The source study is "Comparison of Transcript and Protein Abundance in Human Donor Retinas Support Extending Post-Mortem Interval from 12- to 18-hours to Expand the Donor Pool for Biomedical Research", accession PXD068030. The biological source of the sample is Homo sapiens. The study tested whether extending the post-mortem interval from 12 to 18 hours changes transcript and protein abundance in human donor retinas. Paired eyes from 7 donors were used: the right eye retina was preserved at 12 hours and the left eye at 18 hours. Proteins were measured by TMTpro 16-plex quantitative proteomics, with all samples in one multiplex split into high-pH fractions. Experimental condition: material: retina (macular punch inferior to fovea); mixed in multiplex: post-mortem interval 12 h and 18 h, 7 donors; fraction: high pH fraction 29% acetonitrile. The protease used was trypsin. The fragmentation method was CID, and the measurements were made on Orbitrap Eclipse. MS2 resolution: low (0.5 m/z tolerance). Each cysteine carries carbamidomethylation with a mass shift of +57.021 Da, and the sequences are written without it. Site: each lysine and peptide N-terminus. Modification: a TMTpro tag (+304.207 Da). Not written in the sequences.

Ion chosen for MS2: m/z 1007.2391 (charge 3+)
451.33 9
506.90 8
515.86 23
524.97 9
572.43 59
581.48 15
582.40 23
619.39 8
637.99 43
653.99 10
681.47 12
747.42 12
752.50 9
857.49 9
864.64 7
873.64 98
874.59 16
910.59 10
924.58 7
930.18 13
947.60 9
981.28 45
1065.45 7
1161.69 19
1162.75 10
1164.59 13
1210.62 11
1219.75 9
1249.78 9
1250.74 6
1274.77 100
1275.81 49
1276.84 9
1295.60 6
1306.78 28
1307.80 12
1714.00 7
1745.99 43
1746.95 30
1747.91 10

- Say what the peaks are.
  - 451.33: y1
- 582.40: y2
- 681.47: y3
- 752.50: y4
- 910.59: y6
- 1249.78: y9
- 1306.78: y10
- 653.99: y10 2+
- 1745.99: y15
- 873.64: y15 2+
- 930.18: y16 2+
- 619.39: b4
- 747.42: b5
- 947.60: b7
- 524.97: b8 2+
- 1161.69: b9
- 581.48: b9 2+
- 1274.77: b10
- 637.99: b10 2+
- 1714.00: b15
- 857.49: b15 2+
- 1219.75: b23 2+
- 864.64: y15-H2O 2+
- 1210.62: b23-H2O 2+
- 1162.75: b9 isotope
- 1275.81: b10 isotope
- 1746.95: y15 isotope

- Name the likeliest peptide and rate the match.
  TGGVQTVTLIPGDGIGPEISAAVMK (0.99)

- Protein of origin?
  Isocitrate dehydrogenase [NAD] subunit alpha, mitochondrial (IDH3A, P50213), residues 28 to 52.